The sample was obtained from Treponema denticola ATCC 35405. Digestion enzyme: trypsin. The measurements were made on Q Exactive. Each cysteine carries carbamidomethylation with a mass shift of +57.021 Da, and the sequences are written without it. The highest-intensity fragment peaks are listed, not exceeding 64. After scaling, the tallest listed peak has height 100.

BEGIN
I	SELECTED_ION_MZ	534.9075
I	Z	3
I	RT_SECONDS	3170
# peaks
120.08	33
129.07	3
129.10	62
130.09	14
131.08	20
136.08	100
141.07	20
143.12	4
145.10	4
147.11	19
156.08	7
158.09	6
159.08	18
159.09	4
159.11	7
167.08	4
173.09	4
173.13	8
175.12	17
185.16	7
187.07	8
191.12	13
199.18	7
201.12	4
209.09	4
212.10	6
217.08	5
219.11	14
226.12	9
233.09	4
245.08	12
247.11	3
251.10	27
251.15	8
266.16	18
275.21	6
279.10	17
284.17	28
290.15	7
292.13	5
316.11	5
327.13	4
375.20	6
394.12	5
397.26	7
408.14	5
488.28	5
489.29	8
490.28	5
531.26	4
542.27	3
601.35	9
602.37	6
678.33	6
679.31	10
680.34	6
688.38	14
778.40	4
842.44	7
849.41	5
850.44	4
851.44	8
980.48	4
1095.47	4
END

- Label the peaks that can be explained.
  y1 +K	147.11
y2 +H	284.17
y3 +I	397.26
y5 +GF	601.35
y6 +S	688.38
y7 +Y	851.44
y8 +E	980.48
b2 +GT	159.08
y1-H2O	129.10
y1-NH3	130.09
y2-H2O	266.16
b2-H2O	141.07
b3-H2O	212.10
b4-H2O	327.13
a2	131.08
internal TA-CO	145.10
internal TA	173.09
internal AD	187.07
internal DE-CO	217.08
internal YS-H2O	233.09
internal DE	245.08
internal YS	251.10
internal IH	251.15
internal DY	279.10
internal SGF	292.13
internal DYD	394.12
internal YDE	408.14
immonium F	120.08
immonium Y	136.08

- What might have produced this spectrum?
  GTADYDEYSGFIHK
Match confidence: very strong

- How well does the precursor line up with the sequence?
  Calculation gives m/z 534.9072, hence an error of +0.5 ppm.

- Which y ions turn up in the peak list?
  y1, y2, y3, y5, y6, y7 and y8.

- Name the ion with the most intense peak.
  The ion observed at m/z 136.08 is immonium Y. It represents the immonium ion of tyrosine.

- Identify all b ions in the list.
  b2.